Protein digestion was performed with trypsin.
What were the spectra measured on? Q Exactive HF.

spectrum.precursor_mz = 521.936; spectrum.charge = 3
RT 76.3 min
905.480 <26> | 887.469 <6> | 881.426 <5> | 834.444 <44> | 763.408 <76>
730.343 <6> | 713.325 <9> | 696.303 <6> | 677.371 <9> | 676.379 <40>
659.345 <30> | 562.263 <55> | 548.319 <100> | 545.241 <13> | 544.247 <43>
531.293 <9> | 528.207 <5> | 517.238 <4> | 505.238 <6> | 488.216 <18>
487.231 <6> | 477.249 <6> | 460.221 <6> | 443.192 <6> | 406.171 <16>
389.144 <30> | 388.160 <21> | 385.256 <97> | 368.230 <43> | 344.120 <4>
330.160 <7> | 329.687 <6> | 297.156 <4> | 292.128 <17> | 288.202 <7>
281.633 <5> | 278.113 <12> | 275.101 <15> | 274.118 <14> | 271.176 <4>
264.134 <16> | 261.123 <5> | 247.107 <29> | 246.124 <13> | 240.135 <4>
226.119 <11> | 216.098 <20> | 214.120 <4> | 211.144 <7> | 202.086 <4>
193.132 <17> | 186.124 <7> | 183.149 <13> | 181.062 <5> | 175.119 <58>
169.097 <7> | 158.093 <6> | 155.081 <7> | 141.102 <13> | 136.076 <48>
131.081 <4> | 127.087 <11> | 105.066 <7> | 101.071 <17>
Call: QYNVGPAASQYPLR
ID confidence: 0.99
Modified residues: none; Molecular formula: C70H106N20O21; Backbone bonds with an ion: 12 of 13; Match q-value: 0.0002; Residues whose order the peaks leave open: Q1-Y2
Annotated peaks:
905.480 <26> y(8) | 887.469 <6> y(8)-H2O | 881.426 <5> unassigned | 834.444 <44> y(7) | 763.408 <76> y(6)
730.343 <6> b(7) | 713.325 <9> b(7)-NH3 | 696.303 <6> unassigned | 677.371 <9> unassigned | 676.379 <40> y(5)
659.345 <30> y(5)-NH3 | 562.263 <55> b(5) | 548.319 <100> y(4) | 545.241 <13> b(5)-NH3 | 544.247 <43> b(5)-H2O
531.293 <9> y(4)-NH3 | 528.207 <5> unassigned | 517.238 <4> unassigned | 505.238 <6> b(4) | 488.216 <18> b(4)-NH3
487.231 <6> b(4)-H2O | 477.249 <6> unassigned | 460.221 <6> unassigned | 443.192 <6> unassigned | 406.171 <16> b(3)
389.144 <30> b(3)-NH3 | 388.160 <21> b(3)-H2O | 385.256 <97> y(3) | 368.230 <43> y(3)-NH3 | 344.120 <4> unassigned
330.160 <7> unassigned | 329.687 <6> unassigned | 297.156 <4> internal GPAA | 292.128 <17> b(2) | 288.202 <7> y(2)
281.633 <5> unassigned | 278.113 <12> internal YN | 275.101 <15> b(2)-NH3 | 274.118 <14> b(2)-H2O | 271.176 <4> y(2)-NH3
264.134 <16> a(2) | 261.123 <5> internal YP | 247.107 <29> unassigned | 246.124 <13> unassigned | 240.135 <4> internal PAA
226.119 <11> internal GPA | 216.098 <20> internal SQ | 214.120 <4> internal NV | 211.144 <7> internal PL | 202.086 <4> unassigned
193.132 <17> y(3)++ | 186.124 <7> internal NV-CO | 183.149 <13> internal PL-CO | 181.062 <5> unassigned | 175.119 <58> y(1)
169.097 <7> internal PA | 158.093 <6> y(1)-NH3 | 155.081 <7> internal GP | 141.102 <13> internal PA-CO | 136.076 <48> imm. Y
131.081 <4> unassigned | 127.087 <11> internal GP-CO | 105.066 <7> unassigned | 101.071 <17> a(1)